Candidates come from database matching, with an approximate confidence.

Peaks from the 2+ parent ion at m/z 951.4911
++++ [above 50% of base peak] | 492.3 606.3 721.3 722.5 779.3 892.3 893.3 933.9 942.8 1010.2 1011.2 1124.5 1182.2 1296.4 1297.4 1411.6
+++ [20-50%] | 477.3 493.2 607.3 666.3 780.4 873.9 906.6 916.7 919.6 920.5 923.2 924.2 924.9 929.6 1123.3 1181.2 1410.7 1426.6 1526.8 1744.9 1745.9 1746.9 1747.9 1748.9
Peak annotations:
ion	m/z
y2	477.3
y3	606.3
y4	721.3
y6	923.2
y7	1010.2
y8	1123.3
y11	1410.7
b2	492.3
b4	666.3
b5	779.3
b6	892.3
b10	1296.4
b12	1526.8
b2 iso1	493.2
y3 iso1	607.3
y4 iso1	722.5
b5 iso1	780.4
y6 iso1	924.2
Sequences that fit: {"(+229.16)-FDSSLLSSDDETK(+229.16)": "high"}
Modifications: a TMT 6/10/11-plex tag on the N-terminus and a TMT 6/10/11-plex tag on K13
Chemical formula: C76[13C]8H134N16[15N]2O31
Calculated mass: 1900.9671 Da
Precursor error: +0.3 ppm
Share of listed intensity explained: 44%
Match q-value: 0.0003
Organism: Homo sapiens
Neutral mass: 1900.968 Da
Stretches of unproven order: F1-D2, S8-D9

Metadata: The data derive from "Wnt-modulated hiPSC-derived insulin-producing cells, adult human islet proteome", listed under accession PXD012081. The sample material stems from Homo sapiens. The sample: run type: fraction series; material: hiPSC-derived pancreatic endocrine cells and adult pancreatic islets (mixed in TMT pool); extract: basic pH reversed-phase peptide fraction. Proteolysis was carried out with trypsin. Fragment spectra were generated by CID and measured on Orbitrap Fusion. Fragment tolerance: 0.5 m/z.